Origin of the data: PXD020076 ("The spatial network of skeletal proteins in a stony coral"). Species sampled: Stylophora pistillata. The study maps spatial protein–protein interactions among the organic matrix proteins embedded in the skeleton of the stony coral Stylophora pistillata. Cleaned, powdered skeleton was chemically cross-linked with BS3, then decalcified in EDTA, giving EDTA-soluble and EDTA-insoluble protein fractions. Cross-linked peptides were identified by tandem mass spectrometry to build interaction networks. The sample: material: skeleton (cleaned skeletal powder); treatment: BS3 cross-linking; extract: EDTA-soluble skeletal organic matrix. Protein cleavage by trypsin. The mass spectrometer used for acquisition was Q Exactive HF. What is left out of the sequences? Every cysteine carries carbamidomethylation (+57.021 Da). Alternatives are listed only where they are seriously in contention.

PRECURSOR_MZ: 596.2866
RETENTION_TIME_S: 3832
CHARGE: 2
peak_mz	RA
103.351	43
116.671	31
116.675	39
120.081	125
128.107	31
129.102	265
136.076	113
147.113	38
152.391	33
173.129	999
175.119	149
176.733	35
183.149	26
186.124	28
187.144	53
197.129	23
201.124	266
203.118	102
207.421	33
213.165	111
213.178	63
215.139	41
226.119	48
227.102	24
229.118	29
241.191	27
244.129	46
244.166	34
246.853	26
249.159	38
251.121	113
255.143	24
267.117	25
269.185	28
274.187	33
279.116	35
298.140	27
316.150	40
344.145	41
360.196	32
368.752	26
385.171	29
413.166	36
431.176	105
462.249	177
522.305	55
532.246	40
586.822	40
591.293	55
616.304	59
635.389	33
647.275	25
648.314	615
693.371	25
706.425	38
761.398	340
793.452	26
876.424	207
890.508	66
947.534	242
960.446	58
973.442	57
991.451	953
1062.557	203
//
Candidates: {"SIDDLGEGMVR": 0.99}
Formula: C48H82N14O19S
Calculated mass: 1190.5601 Da
Bond coverage: 8 of 10
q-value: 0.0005
Protein match: Disintegrin and metalloproteinase domain-containing protein 9 (ADAM9, A0A2B4RAW4)
Species: Stylophora pistillata
Neutral mass: 1190.559 Da
Residues whose order the peaks leave open: S1-I2, G8-M9
Identified fragments:
y1: 175.119
y2: 274.187
y4: 462.249
y5: 591.293
y6: 648.314
y7: 761.398
y8: 876.424
y9: 991.451
b2: 201.124
b3: 316.150
b4: 431.176
y9-18: 973.442
b3-18: 298.140
b4-18: 413.166
a2: 173.129
internal-ID: 229.118
internal-IDD: 344.145